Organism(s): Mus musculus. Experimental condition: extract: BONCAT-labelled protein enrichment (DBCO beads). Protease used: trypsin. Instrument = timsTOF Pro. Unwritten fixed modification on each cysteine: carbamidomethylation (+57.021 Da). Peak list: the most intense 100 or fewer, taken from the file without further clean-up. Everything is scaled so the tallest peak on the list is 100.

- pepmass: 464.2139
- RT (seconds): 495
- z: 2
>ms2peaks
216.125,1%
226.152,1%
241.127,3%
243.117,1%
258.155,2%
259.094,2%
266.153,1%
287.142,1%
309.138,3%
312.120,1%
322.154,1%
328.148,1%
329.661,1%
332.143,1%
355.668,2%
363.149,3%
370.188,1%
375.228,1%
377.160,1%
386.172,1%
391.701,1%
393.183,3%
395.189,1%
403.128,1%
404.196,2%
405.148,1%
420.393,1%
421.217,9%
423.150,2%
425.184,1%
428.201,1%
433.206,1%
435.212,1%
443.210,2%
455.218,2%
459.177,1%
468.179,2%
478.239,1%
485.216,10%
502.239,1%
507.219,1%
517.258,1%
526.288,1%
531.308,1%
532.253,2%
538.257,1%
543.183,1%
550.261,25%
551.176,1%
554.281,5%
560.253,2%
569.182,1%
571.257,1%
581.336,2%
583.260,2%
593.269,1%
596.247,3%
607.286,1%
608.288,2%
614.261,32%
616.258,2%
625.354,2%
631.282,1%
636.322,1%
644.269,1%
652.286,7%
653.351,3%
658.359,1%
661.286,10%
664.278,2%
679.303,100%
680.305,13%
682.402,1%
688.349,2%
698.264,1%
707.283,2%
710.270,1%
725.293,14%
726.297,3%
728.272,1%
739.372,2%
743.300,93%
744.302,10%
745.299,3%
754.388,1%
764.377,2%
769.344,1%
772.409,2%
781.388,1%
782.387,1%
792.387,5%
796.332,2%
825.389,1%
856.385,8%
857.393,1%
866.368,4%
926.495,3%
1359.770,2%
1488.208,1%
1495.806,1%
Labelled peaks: 322.154 [y2 +M(+15.99)R], 485.216 [y3 +Y], 614.261 [y4 +E], 743.300 [y5 +E], 856.385 [y6 +I], 443.210 [b4], 258.155 [y2-CH4SO], 421.217 [y3-CH4SO], 550.261 [y4-CH4SO], 596.247 [y4-H2O], 679.303 [y5-CH4SO], 725.293 [y5-H2O], 363.149 [y5-H2O²⁺], 792.387 [y6-CH4SO], 259.094 [internal-EE], 680.305 [y5-CH4SO 13C], 726.297 [y5-H2O 13C], 744.302 [y5 13C], 745.299 [y5 13C2], 857.393 [y6 13C]
Call: AIEEYM(+15.99)R
How sure: 99%
PTMs: oxidation on M6
Elemental formula: C39H62N10O14S
Calculated mass: 926.4168 Da
Bonds covered: 5 of 6
Neutral mass: 926.413 Da
Residues whose order the peaks leave open: M6-R7